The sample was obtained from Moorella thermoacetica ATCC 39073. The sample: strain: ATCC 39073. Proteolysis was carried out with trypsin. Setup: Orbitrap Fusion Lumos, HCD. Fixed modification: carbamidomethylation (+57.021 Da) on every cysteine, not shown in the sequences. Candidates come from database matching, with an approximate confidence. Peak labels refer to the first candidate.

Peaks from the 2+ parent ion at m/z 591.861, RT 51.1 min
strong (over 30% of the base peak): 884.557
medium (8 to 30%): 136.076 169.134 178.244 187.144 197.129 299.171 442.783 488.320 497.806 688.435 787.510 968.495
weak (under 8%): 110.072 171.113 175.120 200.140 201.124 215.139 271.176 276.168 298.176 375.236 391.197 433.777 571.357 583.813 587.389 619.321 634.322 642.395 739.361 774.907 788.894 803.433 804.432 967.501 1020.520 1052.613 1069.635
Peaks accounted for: 169.13 -> int PV-CO; 171.11 -> b2; 175.12 -> y1; 197.13 -> int PV; 201.12 -> int VT; 271.18 -> a3; 276.17 -> y2; 298.18 -> int PVT; 299.17 -> b3; 375.24 -> y3; 433.78 -> y8-H2O(2+); 442.78 -> y8(2+); 488.32 -> y4; 497.81 -> y9-H2O(2+); 587.39 -> y5; 688.44 -> y6; 787.51 -> y7; 884.56 -> y8; 1052.61 -> y10-NH3; 1069.64 -> y10
Proposed peptides:
1) IGQPVTVLVTR: very likely, 90%
Monoisotopic mass: 1181.7132 Da
Bonds covered: 10 of 10
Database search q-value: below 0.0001
Neutral mass: 1181.707 Da
Order taken from the database: none